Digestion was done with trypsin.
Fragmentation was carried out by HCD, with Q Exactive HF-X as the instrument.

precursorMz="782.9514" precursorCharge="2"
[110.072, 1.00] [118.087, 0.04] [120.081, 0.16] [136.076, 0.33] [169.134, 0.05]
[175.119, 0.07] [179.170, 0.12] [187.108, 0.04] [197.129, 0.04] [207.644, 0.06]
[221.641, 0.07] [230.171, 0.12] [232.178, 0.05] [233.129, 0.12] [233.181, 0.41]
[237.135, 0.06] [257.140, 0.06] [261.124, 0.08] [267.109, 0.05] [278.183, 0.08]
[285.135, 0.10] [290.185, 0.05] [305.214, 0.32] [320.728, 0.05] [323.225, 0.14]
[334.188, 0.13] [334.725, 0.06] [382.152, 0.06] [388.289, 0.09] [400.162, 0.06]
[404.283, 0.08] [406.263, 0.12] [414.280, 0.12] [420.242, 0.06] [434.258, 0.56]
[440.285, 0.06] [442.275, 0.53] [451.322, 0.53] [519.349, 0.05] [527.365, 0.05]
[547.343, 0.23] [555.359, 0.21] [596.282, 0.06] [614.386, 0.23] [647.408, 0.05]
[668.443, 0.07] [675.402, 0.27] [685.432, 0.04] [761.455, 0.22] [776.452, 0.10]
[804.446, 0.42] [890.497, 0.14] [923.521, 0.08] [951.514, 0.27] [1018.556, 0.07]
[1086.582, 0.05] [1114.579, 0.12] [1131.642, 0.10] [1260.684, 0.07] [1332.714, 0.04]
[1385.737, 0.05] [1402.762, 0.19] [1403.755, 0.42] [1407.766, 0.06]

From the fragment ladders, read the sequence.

The neutral mass calculated from the precursor m/z 782.9514 and charge 2+ is 1563.888 Da.

From a start of water plus a proton (19.018), the y ions read from the C-terminal end:
y1 451.322: +432.304 = K(+304.21)
y2 614.386: +163.064 = Y
y3 761.455: +147.069 = F
y4 890.497: +129.042 = E
y5 1018.556: +128.059 = Q
y6 1131.642: +113.086 = L/I
Remainder from the last y ion to MH+: 433.25 = E with the terminal +304.21

b series (read from the N-terminus; start 1.007, a proton):
b1 434.258: +433.251 = E with the terminal +304.21
b2 547.343: +113.085 = L/I
b3 675.402: +128.059 = Q
b4 804.446: +129.044 = E
b5 951.514: +147.068 = F
b6 1114.579: +163.065 = Y
Remainder from the last b ion to MH+ minus water: 432.31 = K(+304.21)

The matched sequence, [TMTpro]-ELQEFYK[TMTpro], has a theoretical mass of 1563.879 Da. The ladders do not distinguish L from I.

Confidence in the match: almost certain, 99%
Fragment assignments: 120.08 immonium F, 136.08 immonium Y, 305.21 cleaved tag, 406.26 a1, 434.26 b1, 451.32 y1, 519.35 a2, 547.34 b2, 614.39 y2, 647.41 a3, 675.40 b3, 761.46 y3, 776.45 a4, 804.45 b4, 890.50 y4, 923.52 a5, 951.51 b5, 1018.56 y5, 1086.58 a6, 1114.58 b6, 1131.64 y6